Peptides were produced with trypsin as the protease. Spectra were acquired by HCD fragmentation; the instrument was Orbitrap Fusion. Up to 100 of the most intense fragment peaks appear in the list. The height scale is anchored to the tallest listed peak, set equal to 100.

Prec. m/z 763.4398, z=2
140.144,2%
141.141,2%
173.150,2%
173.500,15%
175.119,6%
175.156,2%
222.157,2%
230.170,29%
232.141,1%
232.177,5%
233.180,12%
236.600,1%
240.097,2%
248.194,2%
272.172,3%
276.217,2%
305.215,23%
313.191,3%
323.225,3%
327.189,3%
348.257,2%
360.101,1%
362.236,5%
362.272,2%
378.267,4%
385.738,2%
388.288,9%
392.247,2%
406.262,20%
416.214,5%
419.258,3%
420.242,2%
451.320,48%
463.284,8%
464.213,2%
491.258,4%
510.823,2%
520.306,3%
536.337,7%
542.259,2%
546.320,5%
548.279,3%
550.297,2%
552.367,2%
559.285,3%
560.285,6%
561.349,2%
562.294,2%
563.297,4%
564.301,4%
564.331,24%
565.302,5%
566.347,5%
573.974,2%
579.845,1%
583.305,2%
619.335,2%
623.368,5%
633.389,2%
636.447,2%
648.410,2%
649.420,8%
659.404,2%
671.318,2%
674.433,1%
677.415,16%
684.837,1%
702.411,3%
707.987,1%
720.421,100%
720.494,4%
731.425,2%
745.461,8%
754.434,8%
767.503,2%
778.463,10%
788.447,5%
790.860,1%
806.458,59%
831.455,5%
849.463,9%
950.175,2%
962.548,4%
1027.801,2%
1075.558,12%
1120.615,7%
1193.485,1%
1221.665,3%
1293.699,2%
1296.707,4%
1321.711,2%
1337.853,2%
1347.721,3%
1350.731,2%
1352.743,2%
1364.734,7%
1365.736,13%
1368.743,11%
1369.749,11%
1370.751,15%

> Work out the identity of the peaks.
451.320 y1 +K[TMTpro]
566.347 y2 +D
623.368 y3 +G
720.421 y4 +P
849.463 y5 +E
962.548 y6 +L
1120.615 y8 +GT
406.262 b1 +[TMTpro]-T
463.284 b2 +G
564.331 b3 +T
677.415 b4 +L
806.458 b5 +E
1075.558 b8 +PGD
702.411 y4-H2O
831.455 y5-H2O
546.320 b3-H2O
659.404 b4-H2O
788.447 b5-H2O
378.267 a1
536.337 a3
649.420 a4
778.463 a5
754.434 precursor-H2O^2
305.215 whole tag

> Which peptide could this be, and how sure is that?
1. [TMTpro]-TGTLEPGDK[TMTpro] - 0.99

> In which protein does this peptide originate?
Glutamate receptor-interacting protein 2 (Grip2, Q9WTW1), residues 599 to 607.

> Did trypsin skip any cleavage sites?
None.

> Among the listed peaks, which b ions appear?
b1, b2, b3, b4, b5 and b8.